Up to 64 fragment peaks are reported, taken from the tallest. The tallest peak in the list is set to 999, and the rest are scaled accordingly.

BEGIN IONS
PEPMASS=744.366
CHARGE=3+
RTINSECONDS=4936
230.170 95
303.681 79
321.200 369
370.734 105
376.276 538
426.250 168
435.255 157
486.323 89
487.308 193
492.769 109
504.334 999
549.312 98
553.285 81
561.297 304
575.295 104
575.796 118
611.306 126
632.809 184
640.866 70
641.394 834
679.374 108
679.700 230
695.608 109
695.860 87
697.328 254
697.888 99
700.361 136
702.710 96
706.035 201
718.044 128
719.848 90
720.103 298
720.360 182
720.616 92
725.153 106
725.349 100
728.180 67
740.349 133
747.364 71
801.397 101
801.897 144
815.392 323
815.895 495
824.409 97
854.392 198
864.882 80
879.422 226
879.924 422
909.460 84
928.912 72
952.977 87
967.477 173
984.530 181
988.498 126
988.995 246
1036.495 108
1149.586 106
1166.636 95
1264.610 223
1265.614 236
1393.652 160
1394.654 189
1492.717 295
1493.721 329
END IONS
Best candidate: [+229.1629]-SYMENIS[+79.9663]IDEVHQK[+229.1629]
How sure: 99%
Not ruled out: none in contention
Mods: a TMT 6/10/11-plex tag on the N-terminus, phosphorylation on S7 and a TMT 6/10/11-plex tag on K14 | Formula: C88[13C]8H154N21[15N]2O33PS | Explained intensity: 66% | Bonds covered: 11 of 13 | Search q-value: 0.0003 | Protein match: Uncharacterized protein (PF3D7_0704300, A0A143ZVW7) | Organism: Plasmodium falciparum | Stretches of unproven order: S1-M3
Identified fragments: 376.28 (y1), 504.33 (y2), 641.39 (y3), 321.20 (y3^2), 370.73 (y4^2), 435.26 (y5^2), 984.53 (y6), 492.77 (y6^2), 549.31 (y7^2), 1264.61 (y8), 632.81 (y8^2), 611.31 (b3), 740.35 (b4), 854.39 (b5), 967.48 (b6), 486.32 (y2-H2O), 487.31 (y2-NH3), 426.25 (y5-H2O^2), 1166.64 (y8-H3PO4), 801.90 (y11-H2O^2), 1036.50 (b7-H3PO4), 1149.59 (b8-H3PO4), 1393.65 (b10-H3PO4), 1492.72 (b11-H3PO4), 815.39 (b12-H3PO4^2), 879.42 (b13-H3PO4^2), 230.17 (tag ion), 815.90 (b12-H3PO4^2+i), 879.92 (b13-H3PO4^2+i), 1265.61 (y8+i), 1394.65 (b10-H3PO4+i), 1493.72 (b11-H3PO4+i)

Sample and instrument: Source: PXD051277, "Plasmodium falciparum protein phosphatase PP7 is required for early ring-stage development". The specimen is from Plasmodium falciparum 3D7. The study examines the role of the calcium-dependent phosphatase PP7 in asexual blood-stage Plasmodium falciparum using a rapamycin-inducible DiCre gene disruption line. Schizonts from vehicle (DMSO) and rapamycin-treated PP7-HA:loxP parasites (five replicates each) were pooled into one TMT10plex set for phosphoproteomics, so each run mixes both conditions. The sample: strain: 3D7 DiCre PP7-HA:loxP; material: schizonts (saponin-lysed parasite pellet); medium: RPMI 1640 with Albumax II in human erythrocytes; extract: SMOAC phosphopeptide enrichment, basic reversed-phase fractionation; tmt channels: vehicle (DMSO) vs rapamycin-induced PP7 disruption, 5 each; fraction: fraction 4. The protease here was trypsin. Fragmentation was carried out by CID, with Orbitrap Eclipse as the instrument.